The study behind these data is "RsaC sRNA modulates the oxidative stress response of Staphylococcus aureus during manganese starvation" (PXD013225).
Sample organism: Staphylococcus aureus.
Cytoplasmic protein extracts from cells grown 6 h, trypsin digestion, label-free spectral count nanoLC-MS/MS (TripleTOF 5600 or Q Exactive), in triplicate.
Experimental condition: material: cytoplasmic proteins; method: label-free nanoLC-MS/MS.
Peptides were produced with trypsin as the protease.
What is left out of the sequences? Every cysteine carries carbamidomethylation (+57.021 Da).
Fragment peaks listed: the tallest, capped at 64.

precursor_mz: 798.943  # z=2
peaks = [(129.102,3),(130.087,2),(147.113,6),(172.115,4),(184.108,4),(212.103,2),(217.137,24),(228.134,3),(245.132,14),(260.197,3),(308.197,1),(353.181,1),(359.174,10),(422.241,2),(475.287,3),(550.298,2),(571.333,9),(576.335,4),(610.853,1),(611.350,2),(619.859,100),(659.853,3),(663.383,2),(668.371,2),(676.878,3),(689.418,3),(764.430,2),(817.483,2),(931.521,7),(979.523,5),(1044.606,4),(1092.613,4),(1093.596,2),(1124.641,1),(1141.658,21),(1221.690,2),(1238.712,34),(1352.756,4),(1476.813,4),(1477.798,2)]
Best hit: MLNPPLNQLTSQIK
Reliability: 99%
Runners-up: none close
Mods: none; Formula: C70H121N19O21S; Monoisotopic mass: 1595.8705 Da; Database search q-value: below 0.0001; Observed mass: 1595.871 Da; Residues whose order the peaks leave open: M1-L2, S11-Q12
Annotated peaks: {"y1-H2O+": 129.10, "y1-NH3+": 130.09, "y1+": 147.11, "internal NP-CO": 184.11, "internal NP": 212.10, "a2+": 217.14, "internal LN": 228.13, "b2+": 245.13, "y2+": 260.20, "internal PPL": 308.20, "b3+": 359.17, "internal LNPP": 422.24, "y4+": 475.29, "internal PPLNQ": 550.30, "y10++": 571.33, "y5+": 576.34, "y11-H2O++": 610.85, "y11-NH3++": 611.35, "y11++": 619.86, "internal PPLNQL": 663.38, "y12-NH3++": 668.37, "y12++": 676.88, "y6+": 689.42, "y7+": 817.48, "y8+": 931.52, "y9+": 1044.61, "y10-NH3+": 1124.64, "y10+": 1141.66, "y11-NH3+": 1221.69, "y11+": 1238.71, "y12+": 1352.76}